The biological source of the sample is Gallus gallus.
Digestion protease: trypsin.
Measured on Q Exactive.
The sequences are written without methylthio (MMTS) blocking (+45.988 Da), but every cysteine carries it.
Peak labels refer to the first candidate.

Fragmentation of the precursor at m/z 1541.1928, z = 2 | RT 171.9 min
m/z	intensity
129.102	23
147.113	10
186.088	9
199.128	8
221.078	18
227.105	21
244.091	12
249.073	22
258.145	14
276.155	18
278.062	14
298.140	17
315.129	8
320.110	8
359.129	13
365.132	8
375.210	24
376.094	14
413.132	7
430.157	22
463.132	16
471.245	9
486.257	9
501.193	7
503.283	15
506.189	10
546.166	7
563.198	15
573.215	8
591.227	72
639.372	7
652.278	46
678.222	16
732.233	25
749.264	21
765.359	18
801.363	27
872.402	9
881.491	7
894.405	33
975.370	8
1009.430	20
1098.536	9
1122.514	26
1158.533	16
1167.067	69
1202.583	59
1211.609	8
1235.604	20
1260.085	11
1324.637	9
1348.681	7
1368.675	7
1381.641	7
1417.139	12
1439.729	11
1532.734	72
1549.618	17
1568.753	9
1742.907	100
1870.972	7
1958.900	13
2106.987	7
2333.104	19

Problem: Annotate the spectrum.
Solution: 129.102 is y1-H2O+, 147.113 is y1+, 186.088 is int. AN, 221.078 is a2+, 244.091 is int. NE, 249.073 is b2+, 258.145 is y2-H2O+, 276.155 is y2+, 278.062 is int. CQ, 298.140 is int. APE, 315.129 is int. ANE, 320.110 is b3+, 365.132 is int. CSK, 430.157 is int. ANED, 463.132 is int. PECS, 471.245 is int. ILDE, 486.257 is y4-NH3+, 503.283 is y4+, 546.166 is b5-NH3+, 563.198 is b5+, 591.227 is int. PECSK, 639.372 is int. PSIILD, 652.278 is y5+, 678.222 is b6+, 732.233 is b7-NH3+, 749.264 is b7+, 765.359 is y6+, 894.405 is y7+, 1009.430 is y8+, 1122.514 is y9+, 1167.067 is y20++, 1202.583 is y21++, 1235.604 is y10+, 1260.085 is y22++, 1324.637 is y23++, 1348.681 is y11+, 1381.641 is y24++, 1549.618 is b14+, 1742.907 is y15+, 2333.104 is y20+

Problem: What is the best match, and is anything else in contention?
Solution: CVANEDAPECSKPLPSIILDEICQVEK
Reliability: 99%
Competing matches: none found

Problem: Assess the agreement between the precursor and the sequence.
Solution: Compared with the calculated m/z (1541.1926), the error amounts to +0.1 ppm.

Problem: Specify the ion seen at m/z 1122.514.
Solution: The signal at m/z 1122.514 is annotated y9+: the last 9 residues (LDEICQVEK), charge 1+.

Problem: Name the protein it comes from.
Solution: Albumin (ALB, P19121), residues 80 to 106.

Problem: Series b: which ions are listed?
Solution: b2, b3, b5, b6, b7 and b14.